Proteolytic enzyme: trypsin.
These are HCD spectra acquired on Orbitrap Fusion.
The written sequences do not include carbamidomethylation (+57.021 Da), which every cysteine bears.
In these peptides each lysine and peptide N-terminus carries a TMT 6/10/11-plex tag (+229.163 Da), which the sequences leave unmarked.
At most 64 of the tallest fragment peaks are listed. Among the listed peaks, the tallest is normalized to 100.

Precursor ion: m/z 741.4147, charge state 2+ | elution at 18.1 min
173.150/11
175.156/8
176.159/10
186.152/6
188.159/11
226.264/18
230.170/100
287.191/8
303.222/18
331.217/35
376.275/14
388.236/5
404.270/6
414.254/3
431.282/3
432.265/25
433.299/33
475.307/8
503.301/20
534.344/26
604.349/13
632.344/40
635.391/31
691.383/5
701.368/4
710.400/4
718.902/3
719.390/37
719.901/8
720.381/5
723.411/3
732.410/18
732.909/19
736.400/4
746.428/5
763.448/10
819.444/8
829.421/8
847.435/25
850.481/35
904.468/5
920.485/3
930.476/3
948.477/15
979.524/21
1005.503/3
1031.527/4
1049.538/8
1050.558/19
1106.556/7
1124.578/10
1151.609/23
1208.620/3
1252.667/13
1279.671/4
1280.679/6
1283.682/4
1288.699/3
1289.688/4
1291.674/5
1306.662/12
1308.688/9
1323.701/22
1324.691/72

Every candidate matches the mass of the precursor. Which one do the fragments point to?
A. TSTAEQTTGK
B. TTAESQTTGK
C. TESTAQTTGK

Result: B, TTAESQTTGK. Looking at matched b and y ions, we get 12 for A, 17 for B and 12 for C.

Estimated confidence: near certain, 99%
Annotation: y1 at 376.275, y2 at 433.299, y3 at 534.344, y4 at 635.391, y5 at 763.448, y6 at 850.481, y7 at 979.524, y8 at 1050.558, y9 at 1151.609, b1 at 331.217, b2 at 432.265, b3 at 503.301, b4 at 632.344, b6 at 847.435, b7 at 948.477, b8 at 1049.538, b9 at 1106.556, y5-NH3 at 746.428, b2-H2O at 414.254, b5-H2O at 701.368, b6-H2O at 829.421, b7-H2O at 930.476, b8-H2O at 1031.527, a1 at 303.222, a2 at 404.270, a3 at 475.307, a4 at 604.349, a6 at 819.444, a7 at 920.485, precursor-H2O 2+ at 732.410, whole tag at 230.170, precursor-H2O 2+ isotope at 732.909